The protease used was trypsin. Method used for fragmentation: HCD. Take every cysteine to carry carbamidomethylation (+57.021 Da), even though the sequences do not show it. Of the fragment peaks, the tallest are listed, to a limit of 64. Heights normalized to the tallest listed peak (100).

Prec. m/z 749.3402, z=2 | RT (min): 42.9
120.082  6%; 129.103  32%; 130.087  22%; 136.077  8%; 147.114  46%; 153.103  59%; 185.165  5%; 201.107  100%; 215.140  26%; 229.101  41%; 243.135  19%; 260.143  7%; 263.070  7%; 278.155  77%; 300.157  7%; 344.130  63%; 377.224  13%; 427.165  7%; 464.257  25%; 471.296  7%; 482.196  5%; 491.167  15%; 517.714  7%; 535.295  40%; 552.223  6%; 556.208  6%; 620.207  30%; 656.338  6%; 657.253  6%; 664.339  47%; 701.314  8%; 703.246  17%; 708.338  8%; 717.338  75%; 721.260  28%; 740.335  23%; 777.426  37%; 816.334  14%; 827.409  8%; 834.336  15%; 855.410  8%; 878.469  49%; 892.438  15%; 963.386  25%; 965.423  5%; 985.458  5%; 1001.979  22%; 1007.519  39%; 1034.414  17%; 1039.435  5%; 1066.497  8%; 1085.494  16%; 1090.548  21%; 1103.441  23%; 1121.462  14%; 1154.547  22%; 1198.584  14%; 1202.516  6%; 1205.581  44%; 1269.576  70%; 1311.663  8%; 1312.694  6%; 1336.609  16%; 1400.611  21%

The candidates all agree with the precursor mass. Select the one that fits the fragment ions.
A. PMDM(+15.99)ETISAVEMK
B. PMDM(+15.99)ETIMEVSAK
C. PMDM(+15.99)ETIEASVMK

Choice C, PMDM(+15.99)ETIEASVMK.

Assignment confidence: confident
Annotated peaks: 129.103 is y1-H2O, 130.087 is y1-NH3, 147.114 is y1, 201.107 is a2, 215.140 is internal TI, 229.101 is b2, 243.135 is internal IE, 260.143 is y2-H2O, 263.070 is internal DM(+15.99), 278.155 is y2, 344.130 is b3, 377.224 is y3, 427.165 is b4-CH4SO, 464.257 is y4, 491.167 is b4, 535.295 is y5, 556.208 is b5-CH4SO, 620.207 is b5, 664.339 is y6, 703.246 is b6-H2O, 717.338 is precursor-CH4SO²⁺, 721.260 is b6, 740.335 is precursor-H2O²⁺, 777.426 is y7, 816.334 is b7-H2O, 834.336 is b7, 878.469 is y8, 963.386 is b8, 1007.519 is y9, 1034.414 is b9, 1090.548 is y10-CH4SO, 1103.441 is b10-H2O, 1121.462 is b10, 1154.547 is y10, 1202.516 is b11-H2O, 1205.581 is y11-CH4SO, 1269.576 is y11, 1400.611 is y12